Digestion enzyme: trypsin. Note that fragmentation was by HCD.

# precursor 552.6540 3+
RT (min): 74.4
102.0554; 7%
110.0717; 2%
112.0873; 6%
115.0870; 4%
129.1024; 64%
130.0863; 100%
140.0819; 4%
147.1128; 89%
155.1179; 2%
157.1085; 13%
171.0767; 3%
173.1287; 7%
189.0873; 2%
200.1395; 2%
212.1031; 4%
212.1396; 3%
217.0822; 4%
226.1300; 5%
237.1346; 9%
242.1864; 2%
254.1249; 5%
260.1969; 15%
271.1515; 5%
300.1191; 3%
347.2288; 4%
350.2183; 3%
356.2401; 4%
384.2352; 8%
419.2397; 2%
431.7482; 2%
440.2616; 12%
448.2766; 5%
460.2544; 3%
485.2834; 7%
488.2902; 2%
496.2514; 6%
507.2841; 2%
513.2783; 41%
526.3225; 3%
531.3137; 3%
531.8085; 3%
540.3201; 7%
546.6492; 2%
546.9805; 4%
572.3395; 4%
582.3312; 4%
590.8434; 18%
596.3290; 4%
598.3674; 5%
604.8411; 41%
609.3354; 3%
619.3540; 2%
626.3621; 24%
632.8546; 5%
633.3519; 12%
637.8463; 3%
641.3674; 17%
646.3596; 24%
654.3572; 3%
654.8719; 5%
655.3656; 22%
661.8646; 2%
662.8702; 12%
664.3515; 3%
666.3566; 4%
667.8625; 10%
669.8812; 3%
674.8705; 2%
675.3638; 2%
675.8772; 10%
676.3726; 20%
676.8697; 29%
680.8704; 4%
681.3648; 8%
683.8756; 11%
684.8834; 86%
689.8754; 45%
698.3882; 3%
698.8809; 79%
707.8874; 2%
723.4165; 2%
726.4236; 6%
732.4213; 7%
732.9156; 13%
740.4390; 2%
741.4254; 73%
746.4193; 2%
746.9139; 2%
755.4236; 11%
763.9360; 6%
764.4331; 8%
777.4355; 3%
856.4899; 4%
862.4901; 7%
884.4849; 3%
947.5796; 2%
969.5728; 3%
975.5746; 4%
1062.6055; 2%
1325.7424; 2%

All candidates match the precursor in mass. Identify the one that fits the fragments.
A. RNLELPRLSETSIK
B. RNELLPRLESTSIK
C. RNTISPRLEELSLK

Choose A, RNLELPRLSETSIK. Matched b and y ions stand at 18 for A, 16 for B and 8 for C.

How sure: firm
Peak labels:
m/z 102.06: imm(E)
m/z 112.09: imm(R-NH3)
m/z 129.10: y1-H2O
m/z 130.09: y1-NH3
m/z 147.11: y1
m/z 171.08: TS-H2O internal
m/z 189.09: TS internal
m/z 217.08: SE internal
m/z 242.19: y2-H2O
m/z 254.12: b2-NH3
m/z 260.20: y2
m/z 271.15: b2
m/z 347.23: y3
m/z 356.24: a3
m/z 384.24: b3
m/z 431.75: b7-NH3 2+
m/z 440.26: b7 2+
m/z 448.28: y4
m/z 485.28: a4
m/z 488.29: b8-NH3 2+
m/z 496.25: b4-NH3
m/z 507.28: y9-NH3 2+
m/z 513.28: b4
m/z 531.31: b9-H2O 2+
m/z 531.81: b9-NH3 2+
m/z 540.32: b9 2+
m/z 546.65: precursor-H2O 3+
m/z 546.98: precursor-NH3 3+
m/z 572.34: y10 2+
m/z 596.33: b10-NH3 2+
m/z 598.37: a5
m/z 604.84: b10 2+
m/z 609.34: b5-NH3
m/z 626.36: b5
m/z 646.36: b11-H2O 2+
m/z 655.37: b11 2+
m/z 664.35: y6
m/z 689.88: b12-H2O 2+
m/z 698.88: b12 2+
m/z 723.42: b6
m/z 741.43: y13-H2O 2+
m/z 746.42: b13-H2O 2+
m/z 746.91: b13-NH3 2+
m/z 755.42: b13 2+
m/z 777.44: y7
m/z 862.49: b7-NH3
m/z 975.57: b8-NH3
m/z 1062.61: b9-NH3